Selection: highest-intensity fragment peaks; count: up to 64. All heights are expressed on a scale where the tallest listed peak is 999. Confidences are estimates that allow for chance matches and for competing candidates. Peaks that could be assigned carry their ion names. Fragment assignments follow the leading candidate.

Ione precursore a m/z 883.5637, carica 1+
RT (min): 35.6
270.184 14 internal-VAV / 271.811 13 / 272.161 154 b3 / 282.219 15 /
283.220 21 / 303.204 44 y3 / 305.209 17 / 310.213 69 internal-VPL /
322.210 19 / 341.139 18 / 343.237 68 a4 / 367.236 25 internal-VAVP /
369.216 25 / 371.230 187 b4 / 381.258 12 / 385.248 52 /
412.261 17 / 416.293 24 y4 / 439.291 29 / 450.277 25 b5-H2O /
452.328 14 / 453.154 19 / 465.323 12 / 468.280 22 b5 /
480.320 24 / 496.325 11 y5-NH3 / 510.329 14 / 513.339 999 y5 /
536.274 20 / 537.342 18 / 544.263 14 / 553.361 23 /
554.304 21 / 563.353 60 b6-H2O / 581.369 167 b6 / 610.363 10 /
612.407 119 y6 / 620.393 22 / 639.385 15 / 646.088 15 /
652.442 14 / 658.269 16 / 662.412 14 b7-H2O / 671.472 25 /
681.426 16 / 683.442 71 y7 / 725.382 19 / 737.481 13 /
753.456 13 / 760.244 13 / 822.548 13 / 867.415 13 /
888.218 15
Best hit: TVAVPLVGK (0.99)
Mods: none | Formula: C41H74N10O11 | Calculated mass: 882.5539 Da | Precursor error: +2.9 ppm | Explained intensity: 76% | Backbone bonds with an ion: 5 of 8 | From protein: Derlin-1 (DERL1, Q9BUN8) | Residues: 22-30 | Species: Homo sapiens | Measured neutral mass: 882.556 Da | Order not fixed by the main ion series: T1-V2, V7-K9

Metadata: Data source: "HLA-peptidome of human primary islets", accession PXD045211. Taxon: Homo sapiens. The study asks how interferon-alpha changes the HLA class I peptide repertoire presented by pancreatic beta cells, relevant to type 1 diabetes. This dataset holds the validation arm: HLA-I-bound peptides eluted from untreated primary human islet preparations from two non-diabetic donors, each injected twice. Experimental condition: material: pancreatic islets; clinical group: non-diabetic donor; treatment: none (untreated); extract: HLA class I-bound peptides (W6/32 immunoprecipitation). A protease was not used on the sample before the peptides were measured. Instrument of acquisition: timsTOF SCP.